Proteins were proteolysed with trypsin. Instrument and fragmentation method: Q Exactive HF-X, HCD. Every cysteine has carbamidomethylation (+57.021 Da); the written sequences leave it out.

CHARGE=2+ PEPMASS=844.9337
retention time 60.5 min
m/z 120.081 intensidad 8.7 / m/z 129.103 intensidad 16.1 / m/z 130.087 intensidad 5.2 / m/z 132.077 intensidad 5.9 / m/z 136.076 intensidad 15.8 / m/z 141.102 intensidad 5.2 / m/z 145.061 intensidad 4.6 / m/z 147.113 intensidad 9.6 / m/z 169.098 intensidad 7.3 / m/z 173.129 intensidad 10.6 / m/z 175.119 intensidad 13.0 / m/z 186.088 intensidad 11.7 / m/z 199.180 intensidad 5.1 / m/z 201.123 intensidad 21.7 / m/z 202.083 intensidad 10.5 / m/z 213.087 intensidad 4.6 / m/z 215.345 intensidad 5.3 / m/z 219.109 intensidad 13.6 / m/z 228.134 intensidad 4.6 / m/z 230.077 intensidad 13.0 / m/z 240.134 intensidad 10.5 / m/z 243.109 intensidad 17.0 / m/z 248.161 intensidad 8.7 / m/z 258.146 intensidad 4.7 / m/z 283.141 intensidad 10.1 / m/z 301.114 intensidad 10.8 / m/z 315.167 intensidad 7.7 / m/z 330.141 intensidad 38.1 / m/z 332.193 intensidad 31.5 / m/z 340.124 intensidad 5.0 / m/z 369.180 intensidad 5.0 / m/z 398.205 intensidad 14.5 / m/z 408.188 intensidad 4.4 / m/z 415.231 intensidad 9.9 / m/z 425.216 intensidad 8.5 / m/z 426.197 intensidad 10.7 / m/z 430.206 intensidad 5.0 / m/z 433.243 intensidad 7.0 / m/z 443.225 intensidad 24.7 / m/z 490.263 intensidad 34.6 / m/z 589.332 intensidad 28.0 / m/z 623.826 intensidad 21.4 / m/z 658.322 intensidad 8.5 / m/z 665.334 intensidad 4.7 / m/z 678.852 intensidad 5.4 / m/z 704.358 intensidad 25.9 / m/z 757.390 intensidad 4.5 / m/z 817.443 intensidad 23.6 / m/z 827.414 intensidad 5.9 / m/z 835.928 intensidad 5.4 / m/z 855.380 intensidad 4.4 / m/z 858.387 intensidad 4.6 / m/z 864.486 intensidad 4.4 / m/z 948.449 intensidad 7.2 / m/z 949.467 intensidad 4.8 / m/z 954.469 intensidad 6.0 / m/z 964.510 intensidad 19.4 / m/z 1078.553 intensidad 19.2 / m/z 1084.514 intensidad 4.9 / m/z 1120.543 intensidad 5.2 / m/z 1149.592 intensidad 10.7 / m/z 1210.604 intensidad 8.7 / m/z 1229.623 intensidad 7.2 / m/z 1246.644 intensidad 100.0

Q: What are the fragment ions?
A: 147.113 y1 +K; 248.161 y2 +T; 433.243 y5 +GGA; 490.263 y6 +G; 589.332 y7 +V; 704.358 y8 +D; 817.443 y9 +L; 964.510 y10 +F; 1078.553 y11 +N; 1149.592 y12 +A; 1246.644 y13 +P; 623.826 y13++; 201.123 b2 +LS; 258.146 b3 +G; 315.167 b4 +G; 443.225 b5 +Q; 129.103 y1-H2O; 130.087 y1-NH3; 415.231 y5-H2O; 1229.623 y13-NH3; 678.852 y14-H2O++; 240.134 b3-H2O; 425.216 b5-H2O; 426.197 b5-NH3; 173.129 a2; 835.928 prec-H2O++; 141.102 int PA-CO; 145.061 int SG; 169.098 int PA; 186.088 int GQ; 202.083 int SGG; 243.109 int GGQ; 283.141 int GQP; 330.141 int SGGQ; 430.206 int PANF; 658.322 int PANFLD; 120.081 imm. F

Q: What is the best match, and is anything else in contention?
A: LSGGQPANFLDVGGGATK
Posterior probability: 99%
Alternatives: none found

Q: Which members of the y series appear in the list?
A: y1, y2, y5, y6, y7, y8, y9, y10, y11, y12 and y13.

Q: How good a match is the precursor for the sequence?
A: Since the calculated m/z is 844.9338, the error works out to -0.1 ppm.

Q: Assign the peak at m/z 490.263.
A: The annotation at m/z 490.263 is y6, which stands for the last 6 residues (GGGATK), charge 1+.

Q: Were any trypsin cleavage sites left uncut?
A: No missed sites.